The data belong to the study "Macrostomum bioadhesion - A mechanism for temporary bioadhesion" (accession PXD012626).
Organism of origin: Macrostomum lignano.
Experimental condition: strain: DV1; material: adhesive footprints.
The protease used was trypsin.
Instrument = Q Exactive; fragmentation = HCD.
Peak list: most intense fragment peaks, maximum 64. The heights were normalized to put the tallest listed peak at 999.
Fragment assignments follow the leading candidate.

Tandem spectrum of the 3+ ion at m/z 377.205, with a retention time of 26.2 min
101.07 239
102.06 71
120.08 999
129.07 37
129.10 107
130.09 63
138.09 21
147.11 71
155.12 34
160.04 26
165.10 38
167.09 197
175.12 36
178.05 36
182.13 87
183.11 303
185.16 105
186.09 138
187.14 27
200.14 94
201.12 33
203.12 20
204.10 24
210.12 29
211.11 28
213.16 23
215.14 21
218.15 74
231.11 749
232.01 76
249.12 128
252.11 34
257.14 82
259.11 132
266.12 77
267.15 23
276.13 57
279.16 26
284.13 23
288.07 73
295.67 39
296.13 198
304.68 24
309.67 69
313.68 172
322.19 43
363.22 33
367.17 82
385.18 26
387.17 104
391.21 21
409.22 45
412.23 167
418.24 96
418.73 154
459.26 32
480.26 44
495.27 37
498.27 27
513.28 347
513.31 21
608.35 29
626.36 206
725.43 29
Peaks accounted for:
101.07 imm Q
102.06 a1
120.08 imm F
129.10 y1-H2O
130.09 y1-NH3
147.11 y1
185.16 internal VL-CO
187.14 internal LT-CO
200.14 y2-H2O
201.12 y2-NH3
213.16 internal VL
215.14 internal LT
218.15 y2
249.12 a2
257.14 y4++
259.11 b2-H2O
266.12 internal H[+57.0215]A
276.13 internal FQ
296.13 internal TH[+57.0215]
304.68 y5-H2O++
313.68 y5++
363.22 y6++
367.17 internal TH[+57.0215]A
387.17 b3-H2O
391.21 internal LTH[+57.0215]-H2O
409.22 internal LTH[+57.0215]
412.23 y3
418.24 y7-H2O++
418.73 y7-NH3++
480.26 internal LTH[+57.0215]A
495.27 y4-H2O
513.28 y4
608.35 y5-H2O
626.36 y5
725.43 y6
Peptide matches:
1. EFQVLTH[+57.0215]AK	0.75
Measured neutral mass: 1128.593 Da